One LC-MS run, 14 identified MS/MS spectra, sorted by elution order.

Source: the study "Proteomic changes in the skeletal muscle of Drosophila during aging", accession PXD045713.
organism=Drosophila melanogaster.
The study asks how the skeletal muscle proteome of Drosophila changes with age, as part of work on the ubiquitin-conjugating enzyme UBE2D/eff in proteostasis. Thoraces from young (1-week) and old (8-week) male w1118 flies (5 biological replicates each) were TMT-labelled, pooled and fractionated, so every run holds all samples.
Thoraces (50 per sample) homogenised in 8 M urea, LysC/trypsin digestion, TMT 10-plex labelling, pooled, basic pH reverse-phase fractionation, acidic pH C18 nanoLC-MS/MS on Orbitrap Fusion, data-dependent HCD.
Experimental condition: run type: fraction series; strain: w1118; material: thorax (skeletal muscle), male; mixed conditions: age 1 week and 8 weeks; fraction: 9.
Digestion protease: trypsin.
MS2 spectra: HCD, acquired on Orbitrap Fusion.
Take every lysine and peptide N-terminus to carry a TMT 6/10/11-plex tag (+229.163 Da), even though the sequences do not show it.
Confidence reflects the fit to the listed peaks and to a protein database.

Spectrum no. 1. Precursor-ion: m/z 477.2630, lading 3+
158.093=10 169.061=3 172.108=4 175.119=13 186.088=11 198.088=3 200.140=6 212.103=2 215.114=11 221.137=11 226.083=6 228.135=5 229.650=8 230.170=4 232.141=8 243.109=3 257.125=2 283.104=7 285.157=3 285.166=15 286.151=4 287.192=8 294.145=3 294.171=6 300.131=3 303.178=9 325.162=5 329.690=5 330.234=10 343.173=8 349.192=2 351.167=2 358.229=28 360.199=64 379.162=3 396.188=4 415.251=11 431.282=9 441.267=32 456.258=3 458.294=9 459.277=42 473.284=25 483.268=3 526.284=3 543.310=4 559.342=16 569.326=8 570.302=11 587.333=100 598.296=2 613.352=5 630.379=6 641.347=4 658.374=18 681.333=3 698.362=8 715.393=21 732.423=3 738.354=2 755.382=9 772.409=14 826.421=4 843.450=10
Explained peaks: [(158.093, "y1-NH3+"), (175.119, "y1+"), (186.088, "int. GQ"), (200.140, "int. NL-CO"), (215.114, "y2-NH3+"), (228.135, "int. NL"), (230.170, "whole tag"), (232.141, "y2+"), (243.109, "int. QN"), (257.125, "int. QAG"), (285.157, "int. NLG"), (285.166, "y3-H2O+"), (286.151, "y3-NH3+"), (287.192, "b1+"), (300.131, "int. GQN"), (303.178, "y3+"), (330.234, "a2+"), (343.173, "y4-NH3+"), (358.229, "b2+"), (360.199, "y4+"), (431.282, "a3+"), (441.267, "b3-H2O+"), (456.258, "y5-NH3+"), (459.277, "b3+"), (473.284, "y5+"), (559.342, "a4+"), (569.326, "b4-H2O+"), (587.333, "b4+"), (630.379, "a5+"), (641.347, "b5-NH3+"), (658.374, "b5+"), (698.362, "b6-NH3+"), (715.393, "b6+"), (755.382, "y8-NH3+"), (772.409, "y8+"), (826.421, "b7-NH3+"), (843.450, "b7+")]
Best match: GATQAGQNLGAGR
Confidence: very strong

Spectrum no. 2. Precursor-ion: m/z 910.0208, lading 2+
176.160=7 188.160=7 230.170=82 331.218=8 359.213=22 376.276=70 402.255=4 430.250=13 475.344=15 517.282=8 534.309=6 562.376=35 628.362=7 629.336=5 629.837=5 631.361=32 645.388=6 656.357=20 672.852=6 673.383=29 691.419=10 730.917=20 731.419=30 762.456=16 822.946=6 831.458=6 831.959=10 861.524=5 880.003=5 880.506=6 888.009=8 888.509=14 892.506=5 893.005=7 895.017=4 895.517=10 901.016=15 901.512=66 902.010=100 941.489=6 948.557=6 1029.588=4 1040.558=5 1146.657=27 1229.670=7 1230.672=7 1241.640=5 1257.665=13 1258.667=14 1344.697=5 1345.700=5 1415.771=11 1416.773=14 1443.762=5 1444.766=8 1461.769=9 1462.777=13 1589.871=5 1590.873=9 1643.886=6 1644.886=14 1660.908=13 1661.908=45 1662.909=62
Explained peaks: [(230.170, "whole tag"), (331.218, "a1+"), (359.213, "b1+"), (376.276, "y1+"), (402.255, "a2+"), (430.250, "b2+"), (475.344, "y2+"), (517.282, "b3+"), (562.376, "y3+"), (629.336, "b10++"), (629.837, "b10++ 13C"), (645.388, "a4+"), (656.357, "b4-NH3+"), (672.852, "b11++"), (673.383, "b4+"), (691.419, "y4+"), (730.917, "y12++"), (731.419, "y12++ 13C"), (762.456, "y5+"), (861.524, "y6+"), (901.016, "prec-H2O++"), (901.512, "prec-NH3++"), (902.010, "prec-NH3++ 13C"), (941.489, "b7-NH3+"), (948.557, "y7+"), (1040.558, "b8-NH3+"), (1146.657, "y9+"), (1229.670, "a10+"), (1230.672, "a10+ 13C"), (1257.665, "b10+"), (1258.667, "b10+ 13C"), (1344.697, "b11+"), (1345.700, "b11+ 13C"), (1415.771, "a12+"), (1416.773, "a12+ 13C"), (1443.762, "b12+"), (1444.766, "b12+ 13C")]
Best match: EASRPTSVAESVK
Confidence: very strong

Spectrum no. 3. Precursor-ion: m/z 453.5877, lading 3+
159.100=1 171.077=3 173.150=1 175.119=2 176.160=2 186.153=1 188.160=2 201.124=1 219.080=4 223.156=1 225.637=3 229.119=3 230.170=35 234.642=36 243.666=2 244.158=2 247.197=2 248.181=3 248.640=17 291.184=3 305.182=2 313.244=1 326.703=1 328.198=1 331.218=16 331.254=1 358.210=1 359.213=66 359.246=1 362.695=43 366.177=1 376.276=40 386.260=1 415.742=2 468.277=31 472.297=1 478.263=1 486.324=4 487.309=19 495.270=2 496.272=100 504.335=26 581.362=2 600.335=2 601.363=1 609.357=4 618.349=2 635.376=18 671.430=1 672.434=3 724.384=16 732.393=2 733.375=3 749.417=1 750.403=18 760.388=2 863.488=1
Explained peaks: [(201.124, "int. ID-CO"), (229.119, "int. ID"), (230.170, "whole tag"), (244.158, "y2-NH3++"), (248.640, "b2++"), (305.182, "b3++"), (331.218, "a1+"), (359.213, "b1+"), (359.246, "y1-NH3+"), (362.695, "b4++"), (366.177, "int. HID"), (376.276, "y1+"), (468.277, "a2+"), (478.263, "b2-H2O+"), (486.324, "y2-H2O+"), (487.309, "y2-NH3+"), (496.272, "b2+"), (504.335, "y2+"), (581.362, "a3+"), (609.357, "b3+"), (618.349, "y3-NH3+"), (635.376, "y3+"), (724.384, "b4+"), (732.393, "y4-H2O+"), (733.375, "y4-NH3+"), (750.403, "y4+"), (863.488, "y5+")]
Best match: EHIDMQK
Confidence: very strong

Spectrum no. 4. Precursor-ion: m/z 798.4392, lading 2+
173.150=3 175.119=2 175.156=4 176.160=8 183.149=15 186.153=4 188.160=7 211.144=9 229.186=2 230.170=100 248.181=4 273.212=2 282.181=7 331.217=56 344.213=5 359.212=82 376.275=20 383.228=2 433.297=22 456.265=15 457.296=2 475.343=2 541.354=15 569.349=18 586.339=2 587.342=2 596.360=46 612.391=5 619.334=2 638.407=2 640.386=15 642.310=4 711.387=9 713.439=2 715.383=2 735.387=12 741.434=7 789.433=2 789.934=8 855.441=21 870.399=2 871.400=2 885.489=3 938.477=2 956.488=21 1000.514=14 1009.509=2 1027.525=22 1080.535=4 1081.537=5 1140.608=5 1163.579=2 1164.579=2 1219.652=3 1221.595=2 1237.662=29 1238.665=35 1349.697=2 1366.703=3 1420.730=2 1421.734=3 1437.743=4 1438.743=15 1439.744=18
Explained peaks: [(183.149, "int. PI-CO"), (211.144, "int. PI"), (230.170, "whole tag"), (282.181, "int. PIA"), (331.217, "a1+"), (359.212, "b1+"), (376.275, "y1+"), (383.228, "int. PIAT"), (433.297, "y2+"), (456.265, "b2+"), (541.354, "a3+"), (569.349, "b3+"), (596.360, "y3+"), (612.391, "a4+"), (619.334, "y10++"), (640.386, "b4+"), (711.387, "y4+"), (713.439, "a5+"), (741.434, "b5+"), (789.433, "prec-H2O++"), (855.441, "y6+"), (885.489, "b7+"), (938.477, "y7-H2O+"), (956.488, "y7+"), (1000.514, "b8+"), (1009.509, "y8-H2O+"), (1027.525, "y8+"), (1140.608, "y9+"), (1163.579, "b9+"), (1164.579, "b9+ 13C"), (1219.652, "y10-H2O+"), (1237.662, "y10+"), (1238.665, "y10+ 13C")]
Best match: EPIATGSDYGK
Confidence: very strong

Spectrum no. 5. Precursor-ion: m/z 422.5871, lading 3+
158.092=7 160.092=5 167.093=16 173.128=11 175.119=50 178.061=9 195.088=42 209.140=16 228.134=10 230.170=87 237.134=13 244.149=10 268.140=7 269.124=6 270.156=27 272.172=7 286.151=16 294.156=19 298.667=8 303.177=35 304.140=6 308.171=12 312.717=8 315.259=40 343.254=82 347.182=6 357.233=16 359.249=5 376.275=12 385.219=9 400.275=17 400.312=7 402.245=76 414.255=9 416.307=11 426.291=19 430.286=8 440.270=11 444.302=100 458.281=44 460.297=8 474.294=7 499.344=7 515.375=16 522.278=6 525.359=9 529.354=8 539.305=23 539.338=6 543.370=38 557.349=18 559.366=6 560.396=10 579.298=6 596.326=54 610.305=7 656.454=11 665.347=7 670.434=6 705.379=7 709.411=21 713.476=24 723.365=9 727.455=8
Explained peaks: [(158.092, "y1-NH3+"), (167.093, "int. GH-CO"), (175.119, "y1+"), (195.088, "int. GH"), (228.134, "int. GIG"), (230.170, "whole tag"), (270.156, "y5++"), (298.667, "y6++"), (308.171, "int. LGH"), (315.259, "a1+"), (343.254, "b1+"), (385.219, "y4-NH3+"), (402.245, "y4+"), (430.286, "a2+"), (440.270, "b2-H2O+"), (458.281, "b2+"), (522.278, "y5-NH3+"), (529.354, "a3+"), (539.305, "y5+"), (539.338, "b3-H2O+"), (557.349, "b3+"), (579.298, "y6-NH3+"), (596.326, "y6+"), (670.434, "b4+"), (709.411, "y7+"), (727.455, "b5+")]
Best match: LDVLGHGIGR
Confidence: very strong

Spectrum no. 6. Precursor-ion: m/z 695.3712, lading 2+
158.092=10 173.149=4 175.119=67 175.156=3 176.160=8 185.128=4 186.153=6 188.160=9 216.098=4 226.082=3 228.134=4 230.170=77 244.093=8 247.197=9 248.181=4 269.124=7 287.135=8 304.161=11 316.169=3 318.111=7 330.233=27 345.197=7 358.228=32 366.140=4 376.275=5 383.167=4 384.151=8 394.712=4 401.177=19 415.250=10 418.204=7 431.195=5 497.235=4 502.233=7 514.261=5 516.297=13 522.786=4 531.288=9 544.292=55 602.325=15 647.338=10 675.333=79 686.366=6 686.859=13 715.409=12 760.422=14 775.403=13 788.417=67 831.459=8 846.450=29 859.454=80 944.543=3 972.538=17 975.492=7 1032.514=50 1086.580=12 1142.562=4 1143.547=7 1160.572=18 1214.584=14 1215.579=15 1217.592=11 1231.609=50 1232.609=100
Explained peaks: [(158.092, "y1-NH3+"), (175.119, "y1+"), (185.128, "int. LA"), (216.098, "int. NE-CO"), (226.082, "int. NE-H2O"), (228.134, "int. LN"), (230.170, "whole tag"), (244.093, "int. NE"), (287.135, "y2-NH3+"), (304.161, "y2+"), (316.169, "int. MLA"), (318.111, "int. GEM"), (330.233, "a1+"), (358.228, "b1+"), (401.177, "y3-NH3+"), (415.250, "b2+"), (418.204, "y3+"), (431.195, "int. GEML"), (514.261, "y4-NH3+"), (516.297, "a3+"), (531.288, "y4+"), (544.292, "b3+"), (602.325, "y5+"), (647.338, "a4+"), (675.333, "b4+"), (686.366, "prec-H2O++"), (686.859, "prec-NH3++"), (715.409, "y6+"), (760.422, "a5+"), (788.417, "b5+"), (831.459, "a6+"), (846.450, "y7+"), (859.454, "b6+"), (944.543, "a7+"), (972.538, "b7+"), (975.492, "y8+"), (1032.514, "y9+"), (1086.580, "b8+")]
Best match: QGEMLALNER
Confidence: very strong

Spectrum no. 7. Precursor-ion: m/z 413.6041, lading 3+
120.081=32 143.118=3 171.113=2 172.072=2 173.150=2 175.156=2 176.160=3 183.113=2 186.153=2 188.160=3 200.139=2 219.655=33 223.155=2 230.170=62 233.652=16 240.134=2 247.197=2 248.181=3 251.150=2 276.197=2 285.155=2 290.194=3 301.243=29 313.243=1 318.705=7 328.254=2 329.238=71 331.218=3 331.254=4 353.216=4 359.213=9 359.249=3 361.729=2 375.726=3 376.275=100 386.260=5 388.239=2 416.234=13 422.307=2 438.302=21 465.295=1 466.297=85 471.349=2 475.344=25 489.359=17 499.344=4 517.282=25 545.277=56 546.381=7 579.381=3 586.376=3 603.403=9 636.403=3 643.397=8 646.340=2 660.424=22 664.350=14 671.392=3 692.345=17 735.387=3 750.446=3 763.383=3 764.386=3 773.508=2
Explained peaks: [(143.118, "int. LG-CO"), (171.113, "int. LG"), (172.072, "int. GN"), (223.155, "int. HL-CO"), (230.170, "whole tag"), (233.652, "b2++"), (251.150, "int. HL"), (285.155, "int. LGN"), (290.194, "b3++"), (301.243, "a1+"), (318.705, "b4++"), (329.238, "b1+"), (359.249, "y1-NH3+"), (375.726, "b5++"), (376.275, "y1+"), (438.302, "a2+"), (466.297, "b2+"), (471.349, "y2-H2O+"), (489.359, "y2+"), (579.381, "b3+"), (586.376, "y3-NH3+"), (603.403, "y3+"), (636.403, "b4+"), (643.397, "y4-NH3+"), (660.424, "y4+"), (750.446, "b5+"), (773.508, "y5+")]
Best match: VHLGNLK
Confidence: very strong

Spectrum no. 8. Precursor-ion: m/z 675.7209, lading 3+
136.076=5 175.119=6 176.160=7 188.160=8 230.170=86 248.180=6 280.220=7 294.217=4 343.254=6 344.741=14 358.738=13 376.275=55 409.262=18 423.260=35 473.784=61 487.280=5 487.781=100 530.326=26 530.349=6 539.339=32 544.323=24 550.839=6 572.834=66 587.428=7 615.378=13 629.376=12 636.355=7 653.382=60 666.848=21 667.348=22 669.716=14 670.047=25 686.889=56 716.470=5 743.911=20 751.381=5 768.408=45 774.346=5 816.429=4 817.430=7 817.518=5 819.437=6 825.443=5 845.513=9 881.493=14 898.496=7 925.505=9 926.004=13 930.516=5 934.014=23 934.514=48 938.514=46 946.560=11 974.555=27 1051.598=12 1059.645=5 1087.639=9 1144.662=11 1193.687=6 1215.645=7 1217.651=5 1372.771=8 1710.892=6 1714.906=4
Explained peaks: [(136.076, "Imm-Y"), (230.170, "whole tag"), (294.217, "b1++"), (358.738, "b2++"), (376.275, "y1+"), (423.260, "b3++"), (487.781, "b4++"), (539.339, "y2+"), (544.323, "b5++"), (572.834, "b6++"), (587.428, "b1+"), (629.376, "b7++"), (636.355, "y3-NH3+"), (653.382, "y3+"), (669.716, "prec-H2O+++"), (670.047, "prec-NH3+++"), (686.889, "b8++"), (716.470, "b2+"), (743.911, "b9++"), (751.381, "y4-NH3+"), (768.408, "y4+"), (816.429, "b10-H2O++"), (817.518, "a3+"), (825.443, "b10++"), (845.513, "b3+"), (881.493, "y5+"), (938.514, "y6+"), (946.560, "a4+"), (974.555, "b4+"), (1051.598, "y7+"), (1059.645, "a5+"), (1087.639, "b5+"), (1144.662, "b6+"), (1372.771, "b8+")]
Best match: KEEEIGLDNYK
Confidence: very strong

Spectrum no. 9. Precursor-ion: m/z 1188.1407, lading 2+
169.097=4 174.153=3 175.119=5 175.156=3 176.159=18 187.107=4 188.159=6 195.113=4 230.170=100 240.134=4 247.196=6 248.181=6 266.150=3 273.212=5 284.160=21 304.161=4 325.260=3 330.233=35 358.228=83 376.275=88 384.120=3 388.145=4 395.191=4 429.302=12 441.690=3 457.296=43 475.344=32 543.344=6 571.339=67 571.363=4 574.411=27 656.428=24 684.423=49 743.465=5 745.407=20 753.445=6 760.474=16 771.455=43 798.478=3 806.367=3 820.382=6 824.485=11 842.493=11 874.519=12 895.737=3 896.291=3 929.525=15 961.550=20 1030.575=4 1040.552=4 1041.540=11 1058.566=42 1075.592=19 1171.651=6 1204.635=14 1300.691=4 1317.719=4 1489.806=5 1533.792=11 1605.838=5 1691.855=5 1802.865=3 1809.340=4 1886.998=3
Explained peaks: [(230.170, "whole tag"), (330.233, "a1+"), (358.228, "b1+"), (376.275, "y1+"), (388.145, "int. SNGE"), (429.302, "a2+"), (457.296, "b2+"), (475.344, "y2+"), (543.344, "a3+"), (571.339, "b3+"), (574.411, "y3+"), (656.428, "a4+"), (684.423, "b4+"), (743.465, "a5+"), (753.445, "b5-H2O+"), (760.474, "y5+"), (771.455, "b5+"), (824.485, "b6-H2O+"), (842.493, "b6+"), (874.519, "y6+"), (929.525, "b7+"), (961.550, "y7+"), (1030.575, "a8+"), (1040.552, "b8-H2O+"), (1041.540, "b8-NH3+"), (1058.566, "b8+"), (1075.592, "y8+"), (1171.651, "b9+"), (1204.635, "y9+"), (1300.691, "b10+"), (1317.719, "y10+"), (1533.792, "y12+"), (1691.855, "y14+")]
Best match: QVNLSASEIENSNGEVVK
Confidence: very strong

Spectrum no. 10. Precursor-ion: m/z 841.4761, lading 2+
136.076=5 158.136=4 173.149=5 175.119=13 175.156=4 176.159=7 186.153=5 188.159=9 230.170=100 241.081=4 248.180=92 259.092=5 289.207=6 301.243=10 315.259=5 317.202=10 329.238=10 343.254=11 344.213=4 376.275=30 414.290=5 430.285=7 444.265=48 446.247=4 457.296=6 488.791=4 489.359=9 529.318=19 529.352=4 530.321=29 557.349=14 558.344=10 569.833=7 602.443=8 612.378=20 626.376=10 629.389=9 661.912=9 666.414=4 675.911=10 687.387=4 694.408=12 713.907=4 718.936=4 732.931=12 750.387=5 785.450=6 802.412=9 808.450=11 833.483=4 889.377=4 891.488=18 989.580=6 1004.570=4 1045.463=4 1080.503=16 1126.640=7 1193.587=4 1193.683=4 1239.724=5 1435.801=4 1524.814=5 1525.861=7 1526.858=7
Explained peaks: [(136.076, "Imm-Y"), (230.170, "whole tag"), (289.207, "a1+"), (317.202, "b1+"), (376.275, "y1+"), (430.285, "b2+"), (489.359, "y2+"), (558.344, "b3+"), (602.443, "y3+"), (687.387, "b4+"), (802.412, "b5+"), (1080.503, "b7+"), (1193.587, "b8+")]
Best match: SLQEDYDIIK
Confidence: very strong

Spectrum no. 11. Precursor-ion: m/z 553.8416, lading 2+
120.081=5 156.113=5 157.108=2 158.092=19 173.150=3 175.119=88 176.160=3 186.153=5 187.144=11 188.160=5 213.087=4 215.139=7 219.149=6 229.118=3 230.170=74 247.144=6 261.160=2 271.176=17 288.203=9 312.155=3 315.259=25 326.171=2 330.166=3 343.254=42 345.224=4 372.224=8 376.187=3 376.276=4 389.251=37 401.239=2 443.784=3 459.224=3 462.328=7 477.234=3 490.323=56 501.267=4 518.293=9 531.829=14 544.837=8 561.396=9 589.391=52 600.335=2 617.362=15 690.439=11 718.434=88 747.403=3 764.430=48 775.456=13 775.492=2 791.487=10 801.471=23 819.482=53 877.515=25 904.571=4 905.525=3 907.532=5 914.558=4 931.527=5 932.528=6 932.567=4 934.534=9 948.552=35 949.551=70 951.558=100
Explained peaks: [(120.081, "Imm-F"), (157.108, "y1-H2O+"), (158.092, "y1-NH3+"), (175.119, "y1+"), (187.144, "int. TL-CO"), (215.139, "int. TL"), (219.149, "int. FV-CO"), (229.118, "int. VE"), (230.170, "whole tag"), (247.144, "int. FV"), (271.176, "y2-NH3+"), (288.203, "y2+"), (312.155, "int. VET-H2O"), (315.259, "a1+"), (330.166, "int. VET"), (343.254, "b1+"), (372.224, "y3-NH3+"), (376.187, "int. FVE"), (389.251, "y3+"), (462.328, "a2+"), (477.234, "int. FVET"), (490.323, "b2+"), (501.267, "y4-NH3+"), (518.293, "y4+"), (544.837, "prec-H2O++"), (561.396, "a3+"), (589.391, "b3+"), (600.335, "y5-NH3+"), (617.362, "y5+"), (690.439, "a4+"), (718.434, "b4+"), (747.403, "y6-NH3+"), (764.430, "y6+"), (791.487, "a5+"), (801.471, "b5-H2O+"), (819.482, "b5+"), (904.571, "a6+"), (914.558, "b6-H2O+"), (932.567, "b6+")]
Best match: LFVETLR
Confidence: very strong

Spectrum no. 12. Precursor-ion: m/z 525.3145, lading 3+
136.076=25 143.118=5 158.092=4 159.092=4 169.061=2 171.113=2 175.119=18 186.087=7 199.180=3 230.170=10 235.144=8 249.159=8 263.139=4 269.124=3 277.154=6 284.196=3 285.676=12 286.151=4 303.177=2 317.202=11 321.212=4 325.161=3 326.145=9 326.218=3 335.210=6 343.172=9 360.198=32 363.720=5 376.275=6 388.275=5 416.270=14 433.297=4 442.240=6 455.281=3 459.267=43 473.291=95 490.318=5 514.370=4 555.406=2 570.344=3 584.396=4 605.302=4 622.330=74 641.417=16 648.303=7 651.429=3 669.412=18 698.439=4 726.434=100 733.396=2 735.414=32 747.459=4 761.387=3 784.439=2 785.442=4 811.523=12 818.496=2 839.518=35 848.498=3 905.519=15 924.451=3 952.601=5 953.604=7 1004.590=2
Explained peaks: [(136.076, "Imm-Y"), (143.118, "int. GL-CO"), (158.092, "y1-NH3+"), (171.113, "int. GL"), (175.119, "y1+"), (186.087, "int. GQ"), (230.170, "whole tag"), (235.144, "int. YV-CO"), (249.159, "int. LY-CO"), (263.139, "int. YV"), (277.154, "int. LY"), (284.196, "int. GLL"), (286.151, "y2-NH3+"), (303.177, "y2+"), (317.202, "b1+"), (343.172, "y3-NH3+"), (360.198, "y3+"), (388.275, "a2+"), (416.270, "b2+"), (442.240, "y4-NH3+"), (455.281, "b3-H2O+"), (459.267, "y4+"), (473.291, "b3+"), (570.344, "b4+"), (605.302, "y5-NH3+"), (622.330, "y5+"), (641.417, "a5+"), (669.412, "b5+"), (698.439, "a6+"), (726.434, "b6+"), (735.414, "y6+"), (811.523, "a7+"), (839.518, "b7+"), (848.498, "y7+"), (905.519, "y8+"), (952.601, "b8+"), (953.604, "b8+ 13C"), (1004.590, "y9+")]
Best match: SVGPVGLLYVGQR
Confidence: very strong

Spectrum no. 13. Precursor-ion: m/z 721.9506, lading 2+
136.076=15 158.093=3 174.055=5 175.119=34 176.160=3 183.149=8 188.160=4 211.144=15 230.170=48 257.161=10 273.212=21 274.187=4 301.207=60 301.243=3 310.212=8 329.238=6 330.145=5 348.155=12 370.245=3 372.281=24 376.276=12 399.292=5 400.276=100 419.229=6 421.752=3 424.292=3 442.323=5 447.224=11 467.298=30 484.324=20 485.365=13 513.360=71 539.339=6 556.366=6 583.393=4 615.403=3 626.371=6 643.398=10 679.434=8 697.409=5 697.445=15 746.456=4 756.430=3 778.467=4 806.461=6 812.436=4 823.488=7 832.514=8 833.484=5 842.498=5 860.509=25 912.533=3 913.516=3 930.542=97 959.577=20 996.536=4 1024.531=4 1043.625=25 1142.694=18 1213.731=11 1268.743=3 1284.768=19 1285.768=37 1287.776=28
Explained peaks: [(136.076, "Imm-Y"), (158.093, "y1-NH3+"), (175.119, "y1+"), (183.149, "int. IP-CO"), (211.144, "int. IP"), (230.170, "whole tag"), (257.161, "y2-NH3+"), (273.212, "a1+"), (274.187, "y2+"), (301.207, "b1+"), (310.212, "int. VIP"), (330.145, "int. PSY-H2O"), (348.155, "int. PSY"), (370.245, "y3-NH3+"), (372.281, "a2+"), (400.276, "b2+"), (447.224, "int. PSYV"), (467.298, "y4-NH3+"), (484.324, "y4+"), (485.365, "a3+"), (513.360, "b3+"), (583.393, "y5+"), (679.434, "b5-H2O+"), (697.445, "b5+"), (746.456, "y6+"), (832.514, "a6+"), (833.484, "y7+"), (842.498, "b6-H2O+"), (860.509, "b6+"), (912.533, "y8-H2O+"), (913.516, "y8-NH3+"), (930.542, "y8+"), (959.577, "b7+"), (1043.625, "y9+"), (1142.694, "y10+")]
Best match: AVIPSYVPLVR
Confidence: very strong

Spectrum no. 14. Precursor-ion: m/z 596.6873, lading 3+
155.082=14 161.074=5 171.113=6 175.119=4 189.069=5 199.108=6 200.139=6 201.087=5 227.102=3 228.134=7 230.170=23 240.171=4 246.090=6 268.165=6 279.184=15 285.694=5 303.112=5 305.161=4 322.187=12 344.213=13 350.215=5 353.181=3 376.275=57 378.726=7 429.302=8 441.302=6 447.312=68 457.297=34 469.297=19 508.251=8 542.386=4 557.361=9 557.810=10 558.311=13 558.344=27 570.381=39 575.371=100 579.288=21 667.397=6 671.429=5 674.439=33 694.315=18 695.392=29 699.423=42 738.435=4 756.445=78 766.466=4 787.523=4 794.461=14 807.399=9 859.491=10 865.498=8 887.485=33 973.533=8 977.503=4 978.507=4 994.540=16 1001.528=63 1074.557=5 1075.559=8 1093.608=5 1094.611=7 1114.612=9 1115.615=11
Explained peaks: [(161.074, "int. GM-CO"), (189.069, "int. GM"), (200.139, "int. NL-CO"), (228.134, "int. NL"), (230.170, "whole tag"), (246.090, "int. MN"), (303.112, "int. GMN"), (344.213, "b1+"), (376.275, "y1+"), (429.302, "a2+"), (447.312, "y2+"), (457.297, "b2+"), (542.386, "a3+"), (557.361, "y3-H2O+"), (558.344, "y3-NH3+"), (570.381, "b3+"), (575.371, "y3+"), (671.429, "a4+"), (674.439, "y4+"), (699.423, "b4+"), (738.435, "b5-H2O+"), (756.445, "b5+"), (787.523, "y5+"), (859.491, "a6+"), (887.485, "b6+"), (973.533, "a7+"), (1001.528, "b7+"), (1114.612, "b8+"), (1115.615, "b8+ 13C")]
Best match: NLLEGMNLVQAK
Confidence: very strong